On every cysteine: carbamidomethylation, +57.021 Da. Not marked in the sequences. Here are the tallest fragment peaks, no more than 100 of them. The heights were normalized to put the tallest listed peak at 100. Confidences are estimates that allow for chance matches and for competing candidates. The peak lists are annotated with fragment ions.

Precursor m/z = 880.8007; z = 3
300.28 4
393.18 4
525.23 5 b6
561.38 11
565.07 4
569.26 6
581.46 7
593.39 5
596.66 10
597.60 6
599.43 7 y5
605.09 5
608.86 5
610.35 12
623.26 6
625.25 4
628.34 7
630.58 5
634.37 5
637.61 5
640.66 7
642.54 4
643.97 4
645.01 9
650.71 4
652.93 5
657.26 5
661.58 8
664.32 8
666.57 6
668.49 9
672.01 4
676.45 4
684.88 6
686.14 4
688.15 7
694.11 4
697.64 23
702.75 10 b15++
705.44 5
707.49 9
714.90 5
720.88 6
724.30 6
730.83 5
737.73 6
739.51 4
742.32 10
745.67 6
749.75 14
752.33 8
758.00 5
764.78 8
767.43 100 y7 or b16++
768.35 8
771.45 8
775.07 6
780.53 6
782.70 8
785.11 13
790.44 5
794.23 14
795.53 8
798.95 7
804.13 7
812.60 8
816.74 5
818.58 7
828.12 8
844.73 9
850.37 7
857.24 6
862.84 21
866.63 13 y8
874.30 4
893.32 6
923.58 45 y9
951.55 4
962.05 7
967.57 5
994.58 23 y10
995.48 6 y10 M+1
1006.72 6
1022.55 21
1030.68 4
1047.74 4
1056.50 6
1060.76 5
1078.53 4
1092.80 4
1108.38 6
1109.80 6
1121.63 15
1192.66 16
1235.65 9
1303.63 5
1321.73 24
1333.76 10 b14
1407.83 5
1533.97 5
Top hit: IVPGASSSSYGVEVAELAGVPAPVVER (high, 90%)
PTMs: none | Chemical formula: C117H190N30O39 | Calculated mass: 2639.3806 Da | Error: -0.1 ppm | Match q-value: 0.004 | Observed mass: 2639.380 Da | Order not shown by the fragments: I1-S6, S7-V14, E16-L17, V20-A22, P23-R27

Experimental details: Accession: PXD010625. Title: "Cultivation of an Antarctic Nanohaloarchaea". Conditions of this sample: run type: fraction series; organism: Candidatus Nanohaloarchaeum antarcticus with Halorubrum lacusprofundi (enrichment co-culture); material: cells (whole cell protein extract); extract: SDS-PAGE gel slice, in-gel trypsin digest; fraction: gel slice 175-315 kDa. Proteins were digested with trypsin. Mass spectrometer used: Orbitrap Fusion Lumos. The fragment scans are low resolution (about ±0.5 m/z).